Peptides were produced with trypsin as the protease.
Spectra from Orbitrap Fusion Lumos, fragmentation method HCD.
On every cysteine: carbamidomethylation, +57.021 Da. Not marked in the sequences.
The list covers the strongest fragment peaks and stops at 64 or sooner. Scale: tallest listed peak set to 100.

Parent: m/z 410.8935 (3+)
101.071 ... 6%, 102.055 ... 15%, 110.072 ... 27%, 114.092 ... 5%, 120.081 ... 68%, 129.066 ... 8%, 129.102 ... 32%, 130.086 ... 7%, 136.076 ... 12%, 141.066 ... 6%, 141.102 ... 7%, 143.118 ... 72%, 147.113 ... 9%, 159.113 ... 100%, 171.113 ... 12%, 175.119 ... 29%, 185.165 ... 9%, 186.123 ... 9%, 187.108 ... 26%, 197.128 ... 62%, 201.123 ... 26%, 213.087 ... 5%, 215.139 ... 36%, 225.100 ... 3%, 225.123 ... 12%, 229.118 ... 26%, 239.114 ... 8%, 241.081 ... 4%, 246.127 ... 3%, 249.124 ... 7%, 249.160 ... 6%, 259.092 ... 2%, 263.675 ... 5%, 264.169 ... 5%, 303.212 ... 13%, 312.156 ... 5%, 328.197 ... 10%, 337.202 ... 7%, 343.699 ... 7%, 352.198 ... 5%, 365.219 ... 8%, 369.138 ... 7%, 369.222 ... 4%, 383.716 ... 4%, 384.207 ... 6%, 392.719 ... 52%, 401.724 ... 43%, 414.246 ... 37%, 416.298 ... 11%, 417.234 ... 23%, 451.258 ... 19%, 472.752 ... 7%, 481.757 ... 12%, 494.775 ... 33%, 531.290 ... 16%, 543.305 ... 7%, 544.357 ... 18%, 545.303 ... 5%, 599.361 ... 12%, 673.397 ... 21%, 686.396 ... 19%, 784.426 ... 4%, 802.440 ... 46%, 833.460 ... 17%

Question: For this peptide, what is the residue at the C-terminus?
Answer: That is arginine (R).

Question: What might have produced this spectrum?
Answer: ELSVEEQIKR - 0.99

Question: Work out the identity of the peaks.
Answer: 392.72 is y6-H2O^2+; 802.44 is y6; 401.72 is y6^2+; 215.14 is a2; 494.78 is y8^2+; 175.12 is y1; 673.40 is y5; 451.26 is y7^2+; 544.36 is y4; 102.06 is a1; 303.21 is y2; 225.12 is b2-H2O; 416.30 is y3; 328.20 is y5-H2O^2+; 337.20 is y5^2+; 101.07 is immonium Q; 312.16 is b3-H2O; 264.17 is y4-NH3^2+; 784.43 is y6-H2O

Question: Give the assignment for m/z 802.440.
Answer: m/z 802.440 is due to y6, that is, the last 6 residues (EEQIKR), charge 1+.

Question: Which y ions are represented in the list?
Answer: y1, y2, y3, y4, y5, y6, y7 and y8.